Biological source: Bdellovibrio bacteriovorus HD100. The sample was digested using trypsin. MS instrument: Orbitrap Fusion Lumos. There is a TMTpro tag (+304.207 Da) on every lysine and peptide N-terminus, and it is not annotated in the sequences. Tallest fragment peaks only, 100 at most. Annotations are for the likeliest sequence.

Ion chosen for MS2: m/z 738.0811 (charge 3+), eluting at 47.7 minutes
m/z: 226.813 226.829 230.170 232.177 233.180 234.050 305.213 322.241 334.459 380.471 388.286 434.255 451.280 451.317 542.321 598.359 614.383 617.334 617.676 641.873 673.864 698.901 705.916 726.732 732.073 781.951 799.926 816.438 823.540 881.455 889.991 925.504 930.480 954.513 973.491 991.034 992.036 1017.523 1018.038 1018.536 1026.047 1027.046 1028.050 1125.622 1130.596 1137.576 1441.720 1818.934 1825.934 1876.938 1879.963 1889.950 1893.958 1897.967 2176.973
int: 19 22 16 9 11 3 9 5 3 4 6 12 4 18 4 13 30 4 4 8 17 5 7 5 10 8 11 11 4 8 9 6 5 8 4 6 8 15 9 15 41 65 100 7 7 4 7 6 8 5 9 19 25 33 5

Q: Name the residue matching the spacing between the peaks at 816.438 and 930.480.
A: Measured gap 114.042 versus residue mass 114.043: a match to asparagine (N).

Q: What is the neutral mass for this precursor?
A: In daltons, 2211.221, from (m/z − 1.00728) × 3.

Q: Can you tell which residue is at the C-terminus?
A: Residue: lysine (K).

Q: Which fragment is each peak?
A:
451.317,y1
614.383,y2
816.438,y4
930.480,y5
1130.596,y7
781.951,y8 2+
889.991,y10 2+
434.255,b1
598.359,b5 2+
641.873,b6 2+
698.901,b7 2+
799.926,b9 2+
881.455,b10 2+
732.073,prec-H2O 3+
305.213,whole tag

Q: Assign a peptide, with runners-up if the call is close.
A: ESEKLSNSDYK - 99%

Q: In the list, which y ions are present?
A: y1, y2, y4, y5, y7, y8 and y10.

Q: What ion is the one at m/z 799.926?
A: Identity of m/z 799.926: b9 2+ - the first 9 residues (ESEKLSNSD), charge 2+.